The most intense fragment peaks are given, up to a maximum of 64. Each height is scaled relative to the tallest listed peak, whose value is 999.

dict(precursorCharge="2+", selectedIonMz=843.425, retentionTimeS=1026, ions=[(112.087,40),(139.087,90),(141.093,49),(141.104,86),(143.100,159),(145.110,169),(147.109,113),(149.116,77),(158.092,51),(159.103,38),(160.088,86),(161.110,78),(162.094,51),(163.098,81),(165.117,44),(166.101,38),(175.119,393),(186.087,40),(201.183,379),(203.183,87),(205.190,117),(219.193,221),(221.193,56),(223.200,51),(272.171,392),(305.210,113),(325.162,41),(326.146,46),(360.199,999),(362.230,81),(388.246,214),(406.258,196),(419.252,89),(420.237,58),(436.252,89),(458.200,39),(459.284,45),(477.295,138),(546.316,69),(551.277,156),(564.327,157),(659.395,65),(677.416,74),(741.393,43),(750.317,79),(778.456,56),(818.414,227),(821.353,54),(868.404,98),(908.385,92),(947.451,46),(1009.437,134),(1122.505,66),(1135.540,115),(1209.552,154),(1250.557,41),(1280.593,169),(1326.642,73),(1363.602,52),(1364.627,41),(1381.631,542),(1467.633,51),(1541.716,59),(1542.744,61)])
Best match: [iTRAQ8plex]-TASLTSAGSMDGQR
Assignment confidence: high, 99%
Alternative assignments: none found
Calculated mass: 1684.8357 Da; Explained intensity: 41%; Bonds covered: 9 of 13; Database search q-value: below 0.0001; Observed mass: 1684.835 Da; Order not shown by the fragments: G8-D11, G12-Q13
Peaks accounted for: 175.119 y1; 360.199 y3; 750.317 y7; 821.353 y8; 908.385 y9; 1009.437 y10; 1122.505 y11; 1209.552 y12; 1280.593 y13; 406.258 b1; 477.295 b2; 564.327 b3; 677.416 b4; 778.456 b5; 1326.642 b11; 158.092 y1-NH3; 458.200 y4-NH3; 459.284 b2-H2O; 546.316 b3-H2O; 659.395 b4-H2O; 112.087 imm(R-NH3); 305.210 intact tag
Likely interfering peptide: [iTRAQ8plex]-MDSTEPPYSQAR/2 at m/z 843.41, with 551.277 b2; 818.414 y7; 868.404 b5; 947.451 y8; 1135.540 y10; 1250.557 y11

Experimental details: The specimen is from Acanthochromis polyacanthus. Proteins were digested with trypsin. The mass spectrometer used for acquisition was Q Exactive HF.